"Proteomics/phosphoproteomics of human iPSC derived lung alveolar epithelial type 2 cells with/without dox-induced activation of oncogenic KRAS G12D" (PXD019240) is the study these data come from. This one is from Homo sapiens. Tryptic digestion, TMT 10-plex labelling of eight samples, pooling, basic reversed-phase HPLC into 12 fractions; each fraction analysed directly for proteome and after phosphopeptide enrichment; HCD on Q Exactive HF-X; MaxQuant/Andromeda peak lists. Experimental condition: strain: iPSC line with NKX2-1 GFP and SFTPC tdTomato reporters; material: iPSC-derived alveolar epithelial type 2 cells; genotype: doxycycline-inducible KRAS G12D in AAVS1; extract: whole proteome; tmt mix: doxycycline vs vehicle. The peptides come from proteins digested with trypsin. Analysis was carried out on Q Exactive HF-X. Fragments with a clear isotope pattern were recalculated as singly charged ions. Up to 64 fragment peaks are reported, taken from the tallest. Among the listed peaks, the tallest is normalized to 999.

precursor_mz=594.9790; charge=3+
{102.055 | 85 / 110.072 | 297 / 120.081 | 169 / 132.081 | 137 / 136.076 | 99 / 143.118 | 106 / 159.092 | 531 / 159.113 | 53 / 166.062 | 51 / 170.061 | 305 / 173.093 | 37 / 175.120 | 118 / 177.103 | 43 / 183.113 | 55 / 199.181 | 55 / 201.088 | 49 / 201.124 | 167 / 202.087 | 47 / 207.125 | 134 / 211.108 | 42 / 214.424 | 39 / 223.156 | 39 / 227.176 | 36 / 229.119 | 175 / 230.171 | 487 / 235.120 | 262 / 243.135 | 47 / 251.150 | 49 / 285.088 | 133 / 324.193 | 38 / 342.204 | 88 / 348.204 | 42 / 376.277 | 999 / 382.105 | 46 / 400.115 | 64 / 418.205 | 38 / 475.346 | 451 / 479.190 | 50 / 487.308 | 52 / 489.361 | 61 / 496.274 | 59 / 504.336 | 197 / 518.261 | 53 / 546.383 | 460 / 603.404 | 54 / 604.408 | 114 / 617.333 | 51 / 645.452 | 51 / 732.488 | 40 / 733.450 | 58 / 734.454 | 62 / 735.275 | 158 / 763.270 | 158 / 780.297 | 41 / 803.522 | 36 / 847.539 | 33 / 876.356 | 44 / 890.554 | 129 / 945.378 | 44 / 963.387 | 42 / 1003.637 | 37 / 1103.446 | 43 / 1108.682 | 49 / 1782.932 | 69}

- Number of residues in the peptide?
  It contains 14 residues.

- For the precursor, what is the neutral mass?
  The m/z less the proton mass (1.00728), all multiplied by 3, is 1781.915 Da.

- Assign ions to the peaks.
  376.277,y1+
475.346,y2+
546.383,y3+
645.452,y4+
732.488,y5+
803.522,y6+
890.554,y7+
1003.637,y8+
780.297,b6+
1782.932,prec+
348.204,int. PHI
479.190,int. DEPH
102.055,immonium E
110.072,immonium H
159.092,immonium W
230.171,tag ion

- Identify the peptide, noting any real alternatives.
  WDDEPHISASVAVK[TMT6plex]
Assignment confidence: 99%